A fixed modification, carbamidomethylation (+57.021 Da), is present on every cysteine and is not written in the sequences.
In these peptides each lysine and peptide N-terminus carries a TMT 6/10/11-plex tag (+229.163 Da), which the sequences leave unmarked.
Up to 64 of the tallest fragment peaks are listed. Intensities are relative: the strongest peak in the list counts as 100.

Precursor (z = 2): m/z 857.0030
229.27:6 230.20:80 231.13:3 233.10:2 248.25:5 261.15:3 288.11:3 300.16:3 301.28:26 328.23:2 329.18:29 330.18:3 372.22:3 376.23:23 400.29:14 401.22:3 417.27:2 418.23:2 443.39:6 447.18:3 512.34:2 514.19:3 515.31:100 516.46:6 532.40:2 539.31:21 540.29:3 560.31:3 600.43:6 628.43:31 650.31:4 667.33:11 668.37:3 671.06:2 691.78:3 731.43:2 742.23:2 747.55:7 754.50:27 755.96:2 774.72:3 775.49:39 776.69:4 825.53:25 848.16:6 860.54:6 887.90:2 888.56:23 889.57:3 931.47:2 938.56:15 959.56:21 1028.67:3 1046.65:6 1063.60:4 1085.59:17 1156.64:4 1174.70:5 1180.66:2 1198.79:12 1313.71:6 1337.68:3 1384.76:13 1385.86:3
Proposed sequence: VADIFLASQYK
Confidence in the match: near certain
Modified residues: only the fixed ones
Calculated mass: 1711.9915 Da
Mass error: -0.0 ppm
Matched intensity: 77%
Bonds covered: 10 of 10
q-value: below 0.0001
From protein: Phospholipase B-like 1 (Plbd1, Q8VCI0)
Location: 495-505
Organism: Mus musculus
Observed mass: 1711.991 Da
Stretches of unproven order: none
Peak annotations: y1 = 376.23, y2 = 539.31, y3 = 667.33, y4 = 754.50, y5 = 825.53, y6 = 938.56, y7 = 1085.59, y8 = 1198.79, y9 = 1313.71, y10 = 1384.76, b1 = 329.18, b2 = 400.29, b3 = 515.31, b4 = 628.43, b5 = 775.49, b6 = 888.56, b7 = 959.56, b8 = 1046.65, b9 = 1174.70, b10 = 1337.68, y3-NH3 = 650.31, y8-H2O = 1180.66, b8-H2O = 1028.67, b9-H2O = 1156.64, a1 = 301.28, a2 = 372.22, a4 = 600.43, a5 = 747.55, a6 = 860.54, parent-H2O(2+) = 848.16, b2 13C = 401.22, b3 13C = 516.46, y2 13C = 540.29, y3 13C = 668.37, b6 13C = 889.57, y10 13C = 1385.86

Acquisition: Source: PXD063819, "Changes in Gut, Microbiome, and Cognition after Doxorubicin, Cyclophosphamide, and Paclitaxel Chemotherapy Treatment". Sample organism: Mus musculus. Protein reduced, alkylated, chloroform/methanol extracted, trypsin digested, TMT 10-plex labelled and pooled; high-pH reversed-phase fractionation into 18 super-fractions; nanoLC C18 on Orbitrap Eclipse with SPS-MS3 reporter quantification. The sample was digested using trypsin. Acquired on Orbitrap Eclipse. Low-resolution MS/MS; allow 0.5 m/z on fragment masses.